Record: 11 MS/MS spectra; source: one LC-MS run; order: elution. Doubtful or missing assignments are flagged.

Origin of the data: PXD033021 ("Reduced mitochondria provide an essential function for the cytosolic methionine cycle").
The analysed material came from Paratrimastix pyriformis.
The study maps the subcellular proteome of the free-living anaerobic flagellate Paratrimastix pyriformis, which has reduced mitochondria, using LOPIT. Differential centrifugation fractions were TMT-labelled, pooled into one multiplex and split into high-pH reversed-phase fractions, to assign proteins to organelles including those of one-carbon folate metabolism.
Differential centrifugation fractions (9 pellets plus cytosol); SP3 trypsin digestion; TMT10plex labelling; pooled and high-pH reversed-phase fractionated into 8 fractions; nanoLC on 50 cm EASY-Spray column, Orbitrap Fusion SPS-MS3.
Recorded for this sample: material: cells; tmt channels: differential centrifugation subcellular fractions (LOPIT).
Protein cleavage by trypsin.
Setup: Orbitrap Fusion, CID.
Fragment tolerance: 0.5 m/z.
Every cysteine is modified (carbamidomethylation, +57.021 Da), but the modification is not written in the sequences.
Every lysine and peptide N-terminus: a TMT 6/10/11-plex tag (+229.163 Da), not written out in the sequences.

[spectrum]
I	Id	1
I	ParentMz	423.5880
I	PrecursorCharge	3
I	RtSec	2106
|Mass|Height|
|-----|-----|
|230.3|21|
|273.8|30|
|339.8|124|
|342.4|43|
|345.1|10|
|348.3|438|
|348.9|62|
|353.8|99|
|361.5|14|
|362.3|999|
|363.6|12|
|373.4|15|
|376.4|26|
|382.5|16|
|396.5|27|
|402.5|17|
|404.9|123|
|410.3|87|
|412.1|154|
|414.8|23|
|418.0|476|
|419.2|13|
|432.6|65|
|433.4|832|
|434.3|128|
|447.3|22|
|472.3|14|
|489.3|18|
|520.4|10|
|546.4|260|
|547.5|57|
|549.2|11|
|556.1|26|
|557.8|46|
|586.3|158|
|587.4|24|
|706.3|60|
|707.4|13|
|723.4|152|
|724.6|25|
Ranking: {"QNNHIGK": "fairly high, 95%"}
Intensity explained: 59% | Residues the ladder does not order: Q1-N3
Matched peaks:
- 376.4: y1+
- 433.4: y2+
- 546.4: y3+
- 273.8: y3++
- 342.4: y4++
- 586.3: b3+
- 723.4: b4+
- 362.3: b4++
- 706.3: b4-NH3+
- 434.3: y2+ isotope
- 547.5: y3+ isotope
- 587.4: b3+ isotope
- 707.4: b4-NH3+ isotope
- 724.6: b4+ isotope

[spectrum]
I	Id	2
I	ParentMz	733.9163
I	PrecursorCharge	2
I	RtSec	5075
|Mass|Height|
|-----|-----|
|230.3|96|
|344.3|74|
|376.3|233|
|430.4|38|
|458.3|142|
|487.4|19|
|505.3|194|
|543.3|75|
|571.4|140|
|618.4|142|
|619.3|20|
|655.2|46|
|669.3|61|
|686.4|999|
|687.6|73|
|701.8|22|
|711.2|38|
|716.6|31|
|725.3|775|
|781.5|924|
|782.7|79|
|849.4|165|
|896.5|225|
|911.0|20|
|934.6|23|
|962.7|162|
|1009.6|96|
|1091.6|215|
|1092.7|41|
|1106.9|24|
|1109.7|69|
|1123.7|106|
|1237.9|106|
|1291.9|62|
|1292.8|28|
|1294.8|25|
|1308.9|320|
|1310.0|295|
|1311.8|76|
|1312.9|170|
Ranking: {"NNLDYIEK": "high, 99%"}
Intensity explained: 75% | Residues the ladder does not order: none
Matched peaks:
- 376.3: y1+
- 505.3: y2+
- 618.4: y3+
- 781.5: y4+
- 896.5: y5+
- 1009.6: y6+
- 1123.7: y7+
- 344.3: b1+
- 458.3: b2+
- 571.4: b3+
- 686.4: b4+
- 849.4: b5+
- 962.7: b6+
- 1091.6: b7+
- 487.4: y2-H2O+
- 669.3: b4-NH3+
- 430.4: a2+
- 543.3: a3+
- 934.6: a6+
- 725.3: parent-H2O++
- 619.3: y3+ isotope
- 1092.7: b7+ isotope

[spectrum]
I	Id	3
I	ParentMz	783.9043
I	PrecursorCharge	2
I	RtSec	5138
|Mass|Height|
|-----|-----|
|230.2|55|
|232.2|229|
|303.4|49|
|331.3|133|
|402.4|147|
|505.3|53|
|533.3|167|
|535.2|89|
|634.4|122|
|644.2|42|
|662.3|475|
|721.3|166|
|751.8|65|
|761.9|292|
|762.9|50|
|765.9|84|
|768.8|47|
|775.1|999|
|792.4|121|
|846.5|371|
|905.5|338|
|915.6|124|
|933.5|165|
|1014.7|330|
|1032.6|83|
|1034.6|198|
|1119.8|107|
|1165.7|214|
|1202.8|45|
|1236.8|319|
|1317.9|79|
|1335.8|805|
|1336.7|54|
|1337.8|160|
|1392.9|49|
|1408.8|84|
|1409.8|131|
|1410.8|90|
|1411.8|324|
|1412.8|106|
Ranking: {"TAMELASVSTDGR": "high, 99%"}
Intensity explained: 80% | Residues the ladder does not order: T10-D11
Matched peaks:
- 232.2: y2+
- 535.2: y5+
- 634.4: y6+
- 721.3: y7+
- 792.4: y8+
- 905.5: y9+
- 1034.6: y10+
- 1165.7: y11+
- 1236.8: y12+
- 331.3: b1+
- 402.4: b2+
- 533.3: b3+
- 662.3: b4+
- 846.5: b6+
- 933.5: b7+
- 1032.6: b8+
- 1119.8: b9+
- 1335.8: b11+
- 1392.9: b12+
- 644.2: b4-H2O+
- 915.6: b7-H2O+
- 1014.7: b8-H2O+
- 1202.8: b10-H2O+
- 1317.9: b11-H2O+
- 303.4: a1+
- 505.3: a3+
- 775.1: parent-H2O++
- 1336.7: b11+ isotope

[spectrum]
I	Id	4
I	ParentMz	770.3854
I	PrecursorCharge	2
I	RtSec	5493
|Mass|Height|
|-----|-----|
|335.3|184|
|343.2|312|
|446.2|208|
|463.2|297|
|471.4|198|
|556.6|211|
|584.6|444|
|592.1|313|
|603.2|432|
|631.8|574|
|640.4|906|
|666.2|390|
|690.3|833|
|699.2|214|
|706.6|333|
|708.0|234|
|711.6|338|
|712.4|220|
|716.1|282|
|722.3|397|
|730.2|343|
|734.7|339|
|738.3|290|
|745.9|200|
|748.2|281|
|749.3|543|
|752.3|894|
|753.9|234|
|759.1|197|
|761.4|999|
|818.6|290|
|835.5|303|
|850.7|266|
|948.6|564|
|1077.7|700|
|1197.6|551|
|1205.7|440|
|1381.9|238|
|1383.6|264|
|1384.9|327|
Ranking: {"SEFEGAFAEAPR": "fairly high, 90%"}
Intensity explained: 17% | Residues the ladder does not order: S1-E2, F3-E4, G5-A6, F7-E9, A10-R12
Matched peaks:
- 343.2: y3+
- 690.3: y6+
- 818.6: y8+
- 446.2: b2+
- 722.3: b4+
- 1197.6: b9+

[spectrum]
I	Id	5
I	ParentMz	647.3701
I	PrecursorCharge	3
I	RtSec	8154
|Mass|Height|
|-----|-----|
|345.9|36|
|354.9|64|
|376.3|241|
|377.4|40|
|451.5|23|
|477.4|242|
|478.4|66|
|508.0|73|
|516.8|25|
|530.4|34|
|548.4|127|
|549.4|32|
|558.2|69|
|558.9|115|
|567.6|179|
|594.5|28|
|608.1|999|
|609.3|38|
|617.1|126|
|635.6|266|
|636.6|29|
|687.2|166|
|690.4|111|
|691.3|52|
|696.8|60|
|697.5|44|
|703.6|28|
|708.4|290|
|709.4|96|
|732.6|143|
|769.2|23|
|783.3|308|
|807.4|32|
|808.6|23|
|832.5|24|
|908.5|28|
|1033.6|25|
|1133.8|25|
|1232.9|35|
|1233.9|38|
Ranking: {"FGGLVESLTVCATK": "high, 99%"}
Intensity explained: 77% | Residues the ladder does not order: F1-V5, S7-L8
Matched peaks:
- 376.3: y1+
- 477.4: y2+
- 548.4: y3+
- 708.4: y4+
- 354.9: y4++
- 807.4: y5+
- 908.5: y6+
- 703.6: b5+
- 832.5: b6+
- 516.8: b8++
- 1133.8: b9+
- 567.6: b9++
- 1232.9: b10+
- 617.1: b10++
- 696.8: b11++
- 732.6: b12++
- 783.3: b13++
- 530.4: y3-H2O+
- 690.4: y4-H2O+
- 508.0: b8-H2O++
- 608.1: b10-H2O++
- 478.4: y2+ isotope
- 549.4: y3+ isotope
- 709.4: y4+ isotope

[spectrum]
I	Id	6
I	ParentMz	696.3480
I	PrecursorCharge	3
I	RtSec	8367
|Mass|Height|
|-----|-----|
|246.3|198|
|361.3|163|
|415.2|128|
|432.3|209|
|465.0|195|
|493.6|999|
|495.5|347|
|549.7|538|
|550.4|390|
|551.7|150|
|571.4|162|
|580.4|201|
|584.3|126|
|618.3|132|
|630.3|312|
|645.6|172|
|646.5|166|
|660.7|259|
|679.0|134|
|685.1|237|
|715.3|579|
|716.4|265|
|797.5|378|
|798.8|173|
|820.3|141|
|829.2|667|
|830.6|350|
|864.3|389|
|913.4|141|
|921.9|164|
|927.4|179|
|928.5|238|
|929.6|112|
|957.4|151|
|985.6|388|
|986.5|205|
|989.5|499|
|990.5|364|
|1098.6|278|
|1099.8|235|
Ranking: {"IIDPEMGLCNPWADAR": "high, 99%"}
Intensity explained: 69% | Residues the ladder does not order: I1-D3, P4-E5, A15-R16
Matched peaks:
- 246.3: y2+
- 361.3: y3+
- 432.3: y4+
- 618.3: y5+
- 715.3: y6+
- 829.2: y7+
- 989.5: y8+
- 495.5: y8++
- 551.7: y9++
- 580.4: y10++
- 571.4: b3+
- 797.5: b5+
- 928.5: b6+
- 465.0: b6++
- 985.6: b7+
- 1098.6: b8+
- 549.7: b8++
- 630.3: b9++
- 864.3: b13++
- 921.9: b14++
- 415.2: y4-NH3+ or y7++
- 957.4: b15++ or a7+
- 716.4: y6+ isotope
- 929.6: b6+ isotope
- 986.5: b7+ isotope
- 990.5: y8+ isotope
- 1099.8: b8+ isotope

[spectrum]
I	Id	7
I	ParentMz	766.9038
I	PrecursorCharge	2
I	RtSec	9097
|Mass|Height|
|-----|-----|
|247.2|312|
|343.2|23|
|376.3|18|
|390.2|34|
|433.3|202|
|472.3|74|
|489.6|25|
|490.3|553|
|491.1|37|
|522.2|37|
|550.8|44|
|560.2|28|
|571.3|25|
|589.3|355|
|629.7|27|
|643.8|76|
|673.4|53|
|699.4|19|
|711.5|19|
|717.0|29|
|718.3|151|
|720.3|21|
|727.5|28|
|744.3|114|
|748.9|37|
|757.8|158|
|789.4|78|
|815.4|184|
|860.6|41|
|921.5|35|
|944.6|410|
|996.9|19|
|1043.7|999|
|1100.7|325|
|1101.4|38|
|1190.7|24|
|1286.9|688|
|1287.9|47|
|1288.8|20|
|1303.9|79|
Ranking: {"LM[Oxidation]GTAPQVGEER": "medium, 70%"}
Matched peaks:
- 433.3: y3+
- 490.3: y4+
- 589.3: y5+
- 522.2: y10++
- 1190.7: y11+
- 343.2: b1+
- 944.6: b7+
- 1100.7: b9+
- 571.3: y5-H2O+
- 699.4: y6-H2O+
- 1043.7: y10+ or b8+
- 757.8: parent-H2O++
- 491.1: y4+ isotope

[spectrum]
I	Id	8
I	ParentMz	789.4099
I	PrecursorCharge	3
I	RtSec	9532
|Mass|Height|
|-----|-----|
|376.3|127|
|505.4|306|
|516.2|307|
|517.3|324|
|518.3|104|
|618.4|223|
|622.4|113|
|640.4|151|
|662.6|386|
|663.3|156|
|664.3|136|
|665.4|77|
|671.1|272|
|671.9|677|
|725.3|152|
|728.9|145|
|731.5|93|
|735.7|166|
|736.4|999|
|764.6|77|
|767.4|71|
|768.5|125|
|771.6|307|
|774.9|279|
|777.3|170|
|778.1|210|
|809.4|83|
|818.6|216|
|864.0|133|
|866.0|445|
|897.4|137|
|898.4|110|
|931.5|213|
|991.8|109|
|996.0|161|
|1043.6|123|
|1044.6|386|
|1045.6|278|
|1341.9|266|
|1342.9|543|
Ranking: {"EAGEDWTGGMWVSILEK": "fairly high, 90%"}
Intensity explained: 21% | Residues the ladder does not order: E1-V12
Matched peaks:
- 376.3: y1+
- 505.4: y2+
- 618.4: y3+
- 731.5: y4+
- 774.9: b12++
- 866.0: b14-H2O++
- 725.3: b11++ or y11++
- 809.4: b13-H2O++ or y12-H2O++
- 931.5: b15++ or y14-H2O++

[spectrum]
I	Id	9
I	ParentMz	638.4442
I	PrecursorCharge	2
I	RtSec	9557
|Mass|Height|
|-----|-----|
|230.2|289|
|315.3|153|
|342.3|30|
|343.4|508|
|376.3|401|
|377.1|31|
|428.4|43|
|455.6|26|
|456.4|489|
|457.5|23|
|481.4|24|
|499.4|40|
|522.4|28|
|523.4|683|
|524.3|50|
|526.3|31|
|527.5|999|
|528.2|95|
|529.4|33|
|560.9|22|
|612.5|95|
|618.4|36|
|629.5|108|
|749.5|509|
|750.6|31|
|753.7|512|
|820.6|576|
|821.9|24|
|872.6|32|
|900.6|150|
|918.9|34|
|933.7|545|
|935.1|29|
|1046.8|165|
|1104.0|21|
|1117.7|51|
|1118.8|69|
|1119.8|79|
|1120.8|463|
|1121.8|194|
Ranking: {"LLALLFK": "high, 99%"}
Intensity explained: 77% | Residues the ladder does not order: none
Matched peaks:
- 376.3: y1+
- 523.4: y2+
- 749.5: y4+
- 820.6: y5+
- 933.7: y6+
- 343.4: b1+
- 456.4: b2+
- 527.5: b3+
- 753.7: b5+
- 900.6: b6+
- 618.4: y3-H2O+
- 315.3: a1+
- 428.4: a2+
- 499.4: a3+
- 612.5: a4+
- 872.6: a6+
- 629.5: parent-H2O++
- 457.5: b2+ isotope
- 524.3: y2+ isotope
- 750.6: y4+ isotope

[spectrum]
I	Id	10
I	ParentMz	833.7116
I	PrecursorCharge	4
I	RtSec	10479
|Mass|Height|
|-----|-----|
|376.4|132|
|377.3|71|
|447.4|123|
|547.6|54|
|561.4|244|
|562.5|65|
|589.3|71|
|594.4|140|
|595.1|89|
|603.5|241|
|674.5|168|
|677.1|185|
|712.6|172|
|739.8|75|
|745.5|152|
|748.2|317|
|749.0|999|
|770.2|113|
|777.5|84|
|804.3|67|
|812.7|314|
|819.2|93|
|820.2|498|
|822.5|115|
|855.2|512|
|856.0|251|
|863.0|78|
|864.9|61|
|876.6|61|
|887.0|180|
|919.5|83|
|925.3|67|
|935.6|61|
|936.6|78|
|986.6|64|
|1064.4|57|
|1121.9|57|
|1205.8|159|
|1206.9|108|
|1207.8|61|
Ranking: {"M[Oxidation]LVGMVDTIFADVAQPNQAQIVAINAK": "medium, 80%", "MLVGM[Oxidation]VDTIFADVAQPNQAQIVAINAK": "very low, 10%"}
Matched peaks, assuming the first:
- 376.4: y1+
- 447.4: y2+
- 561.4: y3+
- 674.5: y4+
- 745.5: y5+
- 812.7: y13++
- 1064.4: y18++
- 589.3: b3+
- 777.5: b5+
- 876.6: b6+
- 1205.8: b9+
- 603.5: b9++
- 677.1: b10++
- 712.6: b11++
- 770.2: b12++
- 855.2: b14++
- 562.5: y3+ isotope
- 1206.9: b9+ isotope

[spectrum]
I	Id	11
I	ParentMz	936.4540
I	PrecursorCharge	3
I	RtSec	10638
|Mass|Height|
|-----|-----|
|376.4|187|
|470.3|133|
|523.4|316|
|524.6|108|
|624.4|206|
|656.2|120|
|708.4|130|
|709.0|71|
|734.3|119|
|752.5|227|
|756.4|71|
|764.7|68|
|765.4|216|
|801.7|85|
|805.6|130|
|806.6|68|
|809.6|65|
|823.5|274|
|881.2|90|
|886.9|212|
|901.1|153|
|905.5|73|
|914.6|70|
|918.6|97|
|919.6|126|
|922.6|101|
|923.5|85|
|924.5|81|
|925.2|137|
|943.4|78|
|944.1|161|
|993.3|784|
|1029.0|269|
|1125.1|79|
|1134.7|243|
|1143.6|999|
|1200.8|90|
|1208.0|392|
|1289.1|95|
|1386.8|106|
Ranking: {"AGQCDM[Oxidation]FCEAIEDLVAQTFK": "fairly high, 90%"}
Intensity explained: 43% | Residues the ladder does not order: A1-A10, E12-D13
Matched peaks:
- 376.4: y1+
- 523.4: y2+
- 624.4: y3+
- 752.5: y4+
- 823.5: y5+
- 922.6: y6+
- 708.4: b10++
- 764.7: b11++
- 886.9: b13++
- 943.4: b14++
- 993.3: b15++
- 905.5: y6-NH3+
- 1208.0: b19-H2O++